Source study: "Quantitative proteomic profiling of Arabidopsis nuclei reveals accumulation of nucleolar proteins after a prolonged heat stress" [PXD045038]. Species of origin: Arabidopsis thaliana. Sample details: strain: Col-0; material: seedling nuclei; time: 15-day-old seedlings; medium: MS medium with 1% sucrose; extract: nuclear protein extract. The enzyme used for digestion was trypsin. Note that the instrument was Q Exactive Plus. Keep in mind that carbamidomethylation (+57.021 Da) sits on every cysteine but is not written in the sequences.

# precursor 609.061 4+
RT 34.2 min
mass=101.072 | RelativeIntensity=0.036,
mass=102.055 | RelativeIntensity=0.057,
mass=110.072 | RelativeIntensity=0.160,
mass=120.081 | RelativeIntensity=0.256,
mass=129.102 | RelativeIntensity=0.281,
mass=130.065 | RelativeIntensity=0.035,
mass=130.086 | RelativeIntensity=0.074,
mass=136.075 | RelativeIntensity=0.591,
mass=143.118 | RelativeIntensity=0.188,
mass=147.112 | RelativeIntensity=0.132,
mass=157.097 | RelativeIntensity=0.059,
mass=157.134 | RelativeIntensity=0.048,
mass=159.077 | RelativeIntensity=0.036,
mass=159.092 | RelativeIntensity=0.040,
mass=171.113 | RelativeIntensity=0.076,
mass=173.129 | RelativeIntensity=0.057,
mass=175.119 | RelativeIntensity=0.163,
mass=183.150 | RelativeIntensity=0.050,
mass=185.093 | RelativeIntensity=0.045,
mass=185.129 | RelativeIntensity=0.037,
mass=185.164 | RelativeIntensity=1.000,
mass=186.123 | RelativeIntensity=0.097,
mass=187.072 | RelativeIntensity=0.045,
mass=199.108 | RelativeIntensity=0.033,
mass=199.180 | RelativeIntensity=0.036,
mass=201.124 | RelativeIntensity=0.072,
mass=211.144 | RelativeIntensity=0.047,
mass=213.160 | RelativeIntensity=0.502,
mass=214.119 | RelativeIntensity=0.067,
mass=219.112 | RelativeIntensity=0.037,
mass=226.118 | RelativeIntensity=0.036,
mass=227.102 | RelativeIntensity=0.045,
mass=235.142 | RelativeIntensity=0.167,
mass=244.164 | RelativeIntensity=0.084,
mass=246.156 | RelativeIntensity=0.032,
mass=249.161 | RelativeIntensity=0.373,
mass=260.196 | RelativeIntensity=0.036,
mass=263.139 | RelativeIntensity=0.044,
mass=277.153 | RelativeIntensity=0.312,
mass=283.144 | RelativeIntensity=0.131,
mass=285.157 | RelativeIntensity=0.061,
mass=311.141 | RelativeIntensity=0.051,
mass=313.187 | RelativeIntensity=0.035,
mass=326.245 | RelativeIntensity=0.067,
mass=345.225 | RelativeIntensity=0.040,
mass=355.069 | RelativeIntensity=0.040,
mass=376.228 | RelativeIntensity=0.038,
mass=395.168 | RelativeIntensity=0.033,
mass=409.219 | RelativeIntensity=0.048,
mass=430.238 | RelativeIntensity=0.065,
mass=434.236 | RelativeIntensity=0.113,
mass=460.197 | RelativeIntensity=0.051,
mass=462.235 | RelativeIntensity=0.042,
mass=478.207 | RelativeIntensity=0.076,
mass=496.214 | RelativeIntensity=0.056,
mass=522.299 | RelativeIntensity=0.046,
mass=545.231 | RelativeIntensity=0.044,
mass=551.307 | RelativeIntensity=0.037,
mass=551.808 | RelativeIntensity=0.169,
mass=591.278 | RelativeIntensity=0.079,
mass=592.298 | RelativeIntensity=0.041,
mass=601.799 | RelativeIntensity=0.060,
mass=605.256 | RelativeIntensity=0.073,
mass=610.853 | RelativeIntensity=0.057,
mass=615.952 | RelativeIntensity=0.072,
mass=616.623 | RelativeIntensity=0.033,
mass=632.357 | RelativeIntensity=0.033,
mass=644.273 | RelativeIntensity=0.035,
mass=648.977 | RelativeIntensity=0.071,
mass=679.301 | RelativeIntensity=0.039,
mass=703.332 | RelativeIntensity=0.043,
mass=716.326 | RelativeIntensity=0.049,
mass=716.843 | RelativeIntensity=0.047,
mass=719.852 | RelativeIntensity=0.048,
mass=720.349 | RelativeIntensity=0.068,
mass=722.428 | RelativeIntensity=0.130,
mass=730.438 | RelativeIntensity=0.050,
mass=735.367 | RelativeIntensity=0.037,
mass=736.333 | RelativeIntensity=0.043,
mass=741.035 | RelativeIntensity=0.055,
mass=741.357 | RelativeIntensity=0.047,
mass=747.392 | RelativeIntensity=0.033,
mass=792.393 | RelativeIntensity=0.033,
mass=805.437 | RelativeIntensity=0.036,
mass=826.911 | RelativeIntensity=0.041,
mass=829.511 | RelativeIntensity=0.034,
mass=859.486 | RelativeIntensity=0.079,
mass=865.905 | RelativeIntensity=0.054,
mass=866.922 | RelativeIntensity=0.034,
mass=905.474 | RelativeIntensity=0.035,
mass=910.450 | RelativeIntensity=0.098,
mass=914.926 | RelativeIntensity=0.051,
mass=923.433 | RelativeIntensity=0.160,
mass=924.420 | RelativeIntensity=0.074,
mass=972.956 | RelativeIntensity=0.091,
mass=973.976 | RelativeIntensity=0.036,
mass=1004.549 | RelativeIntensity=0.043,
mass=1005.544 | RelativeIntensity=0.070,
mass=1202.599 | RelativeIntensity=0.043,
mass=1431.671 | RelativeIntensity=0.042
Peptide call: LVLYVN(+0.98)GNKNDGGNDHISLYAR
P(correct): 0.95
Modified residues: deamidation on N6
Share of listed intensity explained: 53%
Bonds covered: 13 of 21
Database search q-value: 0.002
Neutral mass: 2432.215 Da
Peak annotations: 175.119 y1, 246.156 y2, 409.219 y3, 522.299 y4, 722.428 y6, 859.486 y7, 430.238 y7++, 1202.599 y11, 601.799 y11++, 1431.671 y13, 716.326 y13++, 865.905 y16++, 923.433 y17++, 615.952 y17+++, 972.956 y18++, 648.977 y18+++, 703.332 y19+++, 741.035 y20+++, 213.160 b2, 326.245 b3, 592.298 y5-NH3, 914.926 y17-NH3++, 185.164 a2, 173.129 int. IS-CO, 201.124 int. IS, 235.142 int. YV-CO, 249.161 int. LY-CO, 263.139 int. YV, 277.153 int. LY, 110.072 immonium H, 136.075 immonium Y